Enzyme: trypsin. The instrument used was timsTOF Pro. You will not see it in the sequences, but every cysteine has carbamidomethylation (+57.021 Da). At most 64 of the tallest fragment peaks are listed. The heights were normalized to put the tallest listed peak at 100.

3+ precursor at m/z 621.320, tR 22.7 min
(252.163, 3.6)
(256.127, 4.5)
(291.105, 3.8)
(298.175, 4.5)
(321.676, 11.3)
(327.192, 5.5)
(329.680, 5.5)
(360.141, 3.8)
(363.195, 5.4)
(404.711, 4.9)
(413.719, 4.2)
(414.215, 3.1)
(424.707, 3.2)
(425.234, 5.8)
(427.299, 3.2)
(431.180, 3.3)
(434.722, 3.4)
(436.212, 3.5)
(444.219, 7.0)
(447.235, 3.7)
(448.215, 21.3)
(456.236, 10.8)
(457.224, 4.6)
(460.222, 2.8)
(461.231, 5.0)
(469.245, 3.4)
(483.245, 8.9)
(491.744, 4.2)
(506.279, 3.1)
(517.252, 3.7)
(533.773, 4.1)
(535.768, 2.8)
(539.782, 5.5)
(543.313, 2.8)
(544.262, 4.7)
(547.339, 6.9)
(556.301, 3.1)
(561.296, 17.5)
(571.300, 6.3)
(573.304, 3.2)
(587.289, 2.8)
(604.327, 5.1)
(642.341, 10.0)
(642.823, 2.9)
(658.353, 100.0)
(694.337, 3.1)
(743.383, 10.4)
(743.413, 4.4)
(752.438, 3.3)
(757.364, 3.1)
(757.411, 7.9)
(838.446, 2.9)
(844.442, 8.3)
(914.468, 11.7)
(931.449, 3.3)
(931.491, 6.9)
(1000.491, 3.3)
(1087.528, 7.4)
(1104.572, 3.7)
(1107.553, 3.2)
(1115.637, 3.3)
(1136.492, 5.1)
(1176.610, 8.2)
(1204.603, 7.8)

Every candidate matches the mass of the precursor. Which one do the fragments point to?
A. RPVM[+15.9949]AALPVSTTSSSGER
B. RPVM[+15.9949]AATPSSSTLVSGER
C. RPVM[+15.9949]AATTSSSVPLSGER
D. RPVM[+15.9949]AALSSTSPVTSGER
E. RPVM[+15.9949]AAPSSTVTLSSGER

Option C.

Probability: 99%
Interpreted peaks:
internal-PLS 298.175
b6(2+) 321.676
y6(2+) 329.680
b7-H2O(2+) 363.195
b8-H2O(2+) 413.719
b8-NH3(2+) 414.215
y4-NH3 431.180
y4 448.215
b9-H2O(2+) 457.224
b4-NH3 483.245
y5-NH3 544.262
y5 561.296
b5 571.300
internal-PVM[+15.9949]AAT 587.289
b6 642.341
b13-NH3(2+) 642.823
y6 658.353
b7 743.383
y7 757.411
b8 844.442
y9-NH3 914.468
b9 931.449
y9 931.491
b10-H2O 1000.491
b11-H2O 1087.528
a12 1176.610
b12 1204.603